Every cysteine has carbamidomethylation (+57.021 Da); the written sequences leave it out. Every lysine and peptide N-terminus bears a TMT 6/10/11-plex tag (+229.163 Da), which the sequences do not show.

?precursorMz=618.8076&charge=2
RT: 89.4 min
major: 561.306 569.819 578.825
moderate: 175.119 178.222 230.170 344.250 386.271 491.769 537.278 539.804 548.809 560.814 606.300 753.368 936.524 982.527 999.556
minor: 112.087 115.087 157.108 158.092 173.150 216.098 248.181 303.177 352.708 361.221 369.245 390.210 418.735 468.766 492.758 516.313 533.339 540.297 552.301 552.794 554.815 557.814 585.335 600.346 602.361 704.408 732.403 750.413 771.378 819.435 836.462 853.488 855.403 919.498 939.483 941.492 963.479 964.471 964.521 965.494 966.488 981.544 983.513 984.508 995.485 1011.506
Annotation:
imm(R-17) 112.087
y1-18 157.108
y1-17 158.092
y1 175.119
tag ion 230.170
y2 303.177
b1 386.271
y3 390.210
b5-98(2+) 418.735
b2-17 516.313
b2 533.339
y4 537.278
precursor-98(2+) 569.819
b3-98 602.361
y5-98 606.300
y6-98 753.368
b5-98 836.462
b6-98 964.521
Candidates, best first:
1) RFS(ph)FSQR (prob. 98%)
Molecular formula: C49[13C]4H83N15[15N]O16P
Monoisotopic mass: 1235.6015 Da
Error: -0.7 ppm
Matched intensity: 40%
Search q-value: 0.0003
Protein: Unconventional myosin-XVIIIa (Myo18a, Q9JMH9)
Protein positions: 138-144
Measured neutral mass: 1235.601 Da
Residues the ladder does not order: none

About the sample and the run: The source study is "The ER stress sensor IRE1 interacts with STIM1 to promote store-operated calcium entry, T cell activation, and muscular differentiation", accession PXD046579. Derived from Mus musculus. Peptides were produced with trypsin as the protease. Instrument used: Orbitrap Fusion Lumos. Fragmentation used: HCD.